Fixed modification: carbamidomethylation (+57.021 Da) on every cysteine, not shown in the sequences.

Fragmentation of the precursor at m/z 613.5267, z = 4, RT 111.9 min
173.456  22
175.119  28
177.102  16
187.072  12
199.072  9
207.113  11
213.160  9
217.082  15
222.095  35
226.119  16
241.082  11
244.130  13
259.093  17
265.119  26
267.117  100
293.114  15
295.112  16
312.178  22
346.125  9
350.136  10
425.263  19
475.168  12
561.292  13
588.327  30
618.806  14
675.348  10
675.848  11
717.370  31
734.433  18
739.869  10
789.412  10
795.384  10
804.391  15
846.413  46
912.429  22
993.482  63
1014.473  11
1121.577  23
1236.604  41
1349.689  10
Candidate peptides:
  MYEGFSEEEIDKFEEYLHR (99%)
Modified residues: none
Molecular formula: C110H155N25O37S
Mass error: +1.7 ppm
Share of listed intensity explained: 83%
Bonds covered: 15 of 18
Protein: Transcriptional regulator, MarR family (HMPREF0397_1266, D5RDI1)
Protein positions: 116-134
Taxon: Fusobacterium nucleatum
Measured neutral mass: 2450.078 Da
Assignments: 175.119 y1, 187.072 internal EG, 199.072 internal SE-H2O, 217.082 internal SE, 241.082 internal EE-H2O, 244.130 internal DK, 259.093 internal EE, 265.119 internal YE-CO, 267.117 a2, 293.114 internal YE, 295.112 b2, 312.178 y2, 346.125 internal SEE, 350.136 internal YEG, 425.263 y3, 475.168 internal SEEE, 561.292 y8 2+, 588.327 y4, 618.806 y9 2+, 675.348 y10 2+, 675.848 y10 2+ 13C, 717.370 y5, 739.869 y11 2+, 795.384 y12-H2O 2+, 804.391 y12 2+, 846.413 y6, 912.429 y14 2+, 993.482 y7, 1014.473 y16 2+, 1121.577 y8, 1236.604 y9, 1349.689 y10

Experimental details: Taxon: Fusobacterium nucleatum subsp. nucleatum ATCC 23726. The protease here was trypsin. Acquisition details: instrument Orbitrap Fusion, fragmentation HCD.